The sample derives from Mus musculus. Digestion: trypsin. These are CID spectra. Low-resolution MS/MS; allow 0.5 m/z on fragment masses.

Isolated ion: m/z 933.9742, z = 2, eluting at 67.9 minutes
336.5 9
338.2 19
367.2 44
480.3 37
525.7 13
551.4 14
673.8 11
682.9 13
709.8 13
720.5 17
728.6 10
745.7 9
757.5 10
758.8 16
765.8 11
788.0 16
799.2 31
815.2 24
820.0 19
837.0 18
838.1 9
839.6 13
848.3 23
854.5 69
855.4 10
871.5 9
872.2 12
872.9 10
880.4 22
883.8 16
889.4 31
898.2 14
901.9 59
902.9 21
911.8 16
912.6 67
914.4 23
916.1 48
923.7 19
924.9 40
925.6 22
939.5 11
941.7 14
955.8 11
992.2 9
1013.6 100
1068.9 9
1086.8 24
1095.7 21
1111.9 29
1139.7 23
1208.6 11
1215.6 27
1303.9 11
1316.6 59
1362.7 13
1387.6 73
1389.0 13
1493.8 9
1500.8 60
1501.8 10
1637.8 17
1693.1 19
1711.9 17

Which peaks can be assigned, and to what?
338.2: y2 +YR; 912.6: y8; 1013.6: y9 +T; 1215.6: y11 +SD; 1316.6: y12 +T; 1387.6: y13 +A; 1500.8: y14 +L; 367.2: b1 +[TMT6plex]-H; 480.3: b2 +L; 551.4: b3 +A; 854.5: b6 +TSD; 1139.7: b9 +TLA; 1208.6: b10-H2O; 924.9: p-H2O²⁺; 855.4: b6 M+1; 1501.8: y14 M+1

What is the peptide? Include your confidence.
[TMT6plex]-HLATSDTLASSSEYR
Chance of being right: 0.99
Competing matches: none in contention